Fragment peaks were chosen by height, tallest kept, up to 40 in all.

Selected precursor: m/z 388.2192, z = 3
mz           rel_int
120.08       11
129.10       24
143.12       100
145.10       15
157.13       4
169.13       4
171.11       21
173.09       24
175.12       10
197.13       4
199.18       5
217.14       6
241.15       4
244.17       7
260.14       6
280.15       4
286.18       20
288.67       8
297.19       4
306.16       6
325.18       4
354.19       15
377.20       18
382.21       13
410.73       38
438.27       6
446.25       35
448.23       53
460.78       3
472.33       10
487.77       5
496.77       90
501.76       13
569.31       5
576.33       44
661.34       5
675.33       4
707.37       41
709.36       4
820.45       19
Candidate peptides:
* GLTALMKAAMR 0.99
Calculated mass: 1161.6362 Da; Explained intensity: 85%; Neutral mass: 1161.636 Da
Assignments: 175.12 (y1); 306.16 (y2); 377.20 (y3); 448.23 (y4); 576.33 (y5); 288.67 (y5^2); 707.37 (y6); 354.19 (y6^2); 820.45 (y7); 410.73 (y7^2); 446.25 (y8^2); 496.77 (y9^2); 171.11 (b2); 280.15 (y5-NH3^2); 487.77 (y9-H2O^2); 325.18 (b4-H2O); 438.27 (b5-H2O); 569.31 (b6-H2O); 143.12 (a2); 244.17 (a3); 382.21 (precursor-H2O^3); 145.10 (internal TA-CO); 173.09 (internal TA); 260.14 (internal MK); 286.18 (internal LTA)

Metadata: Recorded for this sample: run type: standard. MS/MS fragmentation: HCD. Source: synthetic peptides.